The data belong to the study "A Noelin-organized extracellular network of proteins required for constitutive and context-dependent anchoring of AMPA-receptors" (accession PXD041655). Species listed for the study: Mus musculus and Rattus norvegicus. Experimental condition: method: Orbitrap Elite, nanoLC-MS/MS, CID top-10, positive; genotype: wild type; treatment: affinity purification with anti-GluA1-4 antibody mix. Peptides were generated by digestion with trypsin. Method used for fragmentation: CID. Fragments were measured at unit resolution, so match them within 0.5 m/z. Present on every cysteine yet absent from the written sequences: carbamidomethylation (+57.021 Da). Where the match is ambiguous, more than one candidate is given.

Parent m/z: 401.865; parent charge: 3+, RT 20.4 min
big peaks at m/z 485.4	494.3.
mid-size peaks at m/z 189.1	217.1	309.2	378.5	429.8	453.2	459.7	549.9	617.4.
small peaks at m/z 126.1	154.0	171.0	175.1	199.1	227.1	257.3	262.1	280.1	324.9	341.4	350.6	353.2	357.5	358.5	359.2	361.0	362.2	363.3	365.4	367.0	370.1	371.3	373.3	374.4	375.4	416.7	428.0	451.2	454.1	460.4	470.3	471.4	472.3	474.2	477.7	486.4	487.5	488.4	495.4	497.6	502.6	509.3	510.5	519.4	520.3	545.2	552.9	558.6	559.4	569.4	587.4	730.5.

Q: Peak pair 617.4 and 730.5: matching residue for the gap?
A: The residue mass of leucine or isoleucine (L/I) is 113.1, which matches the gap of 113.1.

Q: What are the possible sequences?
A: SEEKIPEESR - 99%

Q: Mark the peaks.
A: 175.1: y1+, 189.1: a2+, 217.1: b2+, 309.2: y5++, 429.8: y7++, 474.2: b4+, 485.4: y8-H2O++, 494.3: y8++, 520.3: y4+, 549.9: y9-H2O++, 558.6: y9++, 587.4: b5+, 617.4: y5+, 730.5: y6+

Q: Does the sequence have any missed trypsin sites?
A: 1 skipped, after K4.

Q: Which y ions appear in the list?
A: y1, y4, y5, y6, y7, y8 and y9.